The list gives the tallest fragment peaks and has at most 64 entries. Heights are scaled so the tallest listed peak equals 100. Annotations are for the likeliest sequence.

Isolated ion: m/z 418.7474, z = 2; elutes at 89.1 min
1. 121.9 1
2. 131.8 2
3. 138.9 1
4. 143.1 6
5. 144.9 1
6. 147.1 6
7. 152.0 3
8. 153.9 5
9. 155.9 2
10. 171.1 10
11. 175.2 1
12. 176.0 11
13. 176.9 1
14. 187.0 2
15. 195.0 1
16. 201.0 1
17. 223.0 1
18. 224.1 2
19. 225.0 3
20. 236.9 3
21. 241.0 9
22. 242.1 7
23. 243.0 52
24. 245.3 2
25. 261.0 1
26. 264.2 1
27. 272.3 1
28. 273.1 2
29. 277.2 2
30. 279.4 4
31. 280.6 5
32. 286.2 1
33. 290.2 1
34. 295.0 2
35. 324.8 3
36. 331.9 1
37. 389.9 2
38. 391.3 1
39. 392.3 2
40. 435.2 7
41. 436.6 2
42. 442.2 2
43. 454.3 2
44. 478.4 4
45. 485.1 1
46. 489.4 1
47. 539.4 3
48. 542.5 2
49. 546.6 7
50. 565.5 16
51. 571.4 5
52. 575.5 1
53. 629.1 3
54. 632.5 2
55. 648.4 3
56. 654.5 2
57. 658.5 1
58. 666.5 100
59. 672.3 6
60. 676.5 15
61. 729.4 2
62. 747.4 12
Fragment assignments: 147.1 = y1 +K | 478.4 = y4 +LFA | 565.5 = y5 +S | 666.5 = y6 +T | 171.1 = b2 +AV | 648.4 = y6-H2O | 747.4 = y7-H2O | 454.3 = b5-H2O | 672.3 = b7-H2O | 143.1 = a2
Potential peptides:
1) AVTSLFAK | 95%
Elemental formula: C39H65N9O11
Calculated mass: 835.4804 Da
Precursor mass error: -0.1 ppm
Explained intensity: 46%
Backbone bonds with an ion: 4 of 7
Measured neutral mass: 835.480 Da
Order not fixed by the main ion series: A1-V2, L5-A7

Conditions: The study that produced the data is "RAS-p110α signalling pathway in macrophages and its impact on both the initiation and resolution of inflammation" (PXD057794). The analysed material came from Mus musculus. Experimental condition: material: culture supernatant (secretome). Digestion was done with trypsin. For these measurements the instrument was Q Exactive. Fragments were measured at unit resolution, so match them within 0.5 m/z.